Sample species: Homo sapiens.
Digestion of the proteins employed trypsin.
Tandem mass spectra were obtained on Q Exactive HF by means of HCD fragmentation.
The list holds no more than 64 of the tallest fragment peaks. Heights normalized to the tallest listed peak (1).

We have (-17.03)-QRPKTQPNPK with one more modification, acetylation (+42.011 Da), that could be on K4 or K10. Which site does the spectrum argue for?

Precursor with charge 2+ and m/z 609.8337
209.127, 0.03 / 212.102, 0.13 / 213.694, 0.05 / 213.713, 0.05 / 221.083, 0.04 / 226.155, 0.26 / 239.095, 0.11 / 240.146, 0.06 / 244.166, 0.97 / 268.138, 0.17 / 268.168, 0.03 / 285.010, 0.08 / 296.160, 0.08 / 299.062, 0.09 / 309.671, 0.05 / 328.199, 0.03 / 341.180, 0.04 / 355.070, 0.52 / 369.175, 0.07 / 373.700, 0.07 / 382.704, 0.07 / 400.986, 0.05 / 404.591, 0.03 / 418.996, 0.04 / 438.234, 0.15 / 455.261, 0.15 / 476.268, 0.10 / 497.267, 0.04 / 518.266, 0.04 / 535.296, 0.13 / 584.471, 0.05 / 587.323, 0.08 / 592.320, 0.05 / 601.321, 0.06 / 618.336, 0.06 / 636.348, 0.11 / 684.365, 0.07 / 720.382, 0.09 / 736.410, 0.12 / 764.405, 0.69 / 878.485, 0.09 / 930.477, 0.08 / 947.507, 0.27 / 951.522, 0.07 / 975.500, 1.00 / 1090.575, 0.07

The modification sits at K4, so the peptide is (-17.03)-QRPK(+42.01)TQPNPK. Take y2 at 244.166, b6 at 764.405 and b8 at 975.500: this evidence fits K4 and not K10.

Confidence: firm, 99%
Fragment ions: y2 = 244.166, y4 = 455.261, y6 = 684.365, y8 = 951.522, y8++ = 476.268, b2 = 268.138, b4 = 535.296, b5 = 636.348, b6 = 764.405, b6++ = 382.704, b8 = 975.500, y2-H2O = 226.155, y3-NH3 = 341.180, y4-NH3 = 438.234, b4-NH3 = 518.266, b5-H2O = 618.336, b5-H2O++ = 309.671, b6-H2O++ = 373.700, a2 = 240.146, a6 = 736.410, a8 = 947.507, precursor-NH3++ = 601.321, int. PN = 212.102